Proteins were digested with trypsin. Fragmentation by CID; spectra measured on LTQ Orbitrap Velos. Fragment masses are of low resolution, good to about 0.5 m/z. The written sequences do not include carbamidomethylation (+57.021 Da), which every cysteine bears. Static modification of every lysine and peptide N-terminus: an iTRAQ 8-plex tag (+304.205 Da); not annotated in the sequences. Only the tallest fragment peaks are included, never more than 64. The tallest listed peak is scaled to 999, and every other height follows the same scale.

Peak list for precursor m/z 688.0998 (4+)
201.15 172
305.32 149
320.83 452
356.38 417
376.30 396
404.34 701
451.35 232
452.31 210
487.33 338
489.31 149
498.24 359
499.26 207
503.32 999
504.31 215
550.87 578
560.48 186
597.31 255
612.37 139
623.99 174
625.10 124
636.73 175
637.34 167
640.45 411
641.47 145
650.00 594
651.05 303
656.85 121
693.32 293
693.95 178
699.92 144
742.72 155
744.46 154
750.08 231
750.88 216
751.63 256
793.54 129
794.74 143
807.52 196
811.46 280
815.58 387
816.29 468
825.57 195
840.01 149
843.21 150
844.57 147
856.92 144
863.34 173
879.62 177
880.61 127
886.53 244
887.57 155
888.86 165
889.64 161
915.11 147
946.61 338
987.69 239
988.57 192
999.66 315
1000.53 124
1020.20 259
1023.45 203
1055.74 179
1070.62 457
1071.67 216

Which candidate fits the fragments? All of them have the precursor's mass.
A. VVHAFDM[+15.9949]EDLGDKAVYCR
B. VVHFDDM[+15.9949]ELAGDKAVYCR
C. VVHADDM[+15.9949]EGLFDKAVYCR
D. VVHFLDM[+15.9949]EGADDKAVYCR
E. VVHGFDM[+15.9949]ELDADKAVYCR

Choice A, VVHAFDM[+15.9949]EDLGDKAVYCR. How many b and y ions does each candidate match? 22 for A, 14 for B, 15 for C, 13 for D and 12 for E.

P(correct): 0.99
Annotated peaks:
503.32: b2
404.34: b1
550.87: y6(2+)
320.83: b3(2+)
356.38: b4(2+)
640.45: b3
376.30: a1
815.58: y11(2+)
498.24: y3
487.33: b6(2+)
946.61: y13(2+)
1020.20: y14(2+)
597.31: y4
504.31: b2 M+1
825.57: b12(2+)
1055.74: y15(2+)
888.86: y12(2+)
641.47: b3 M+1
612.37: a3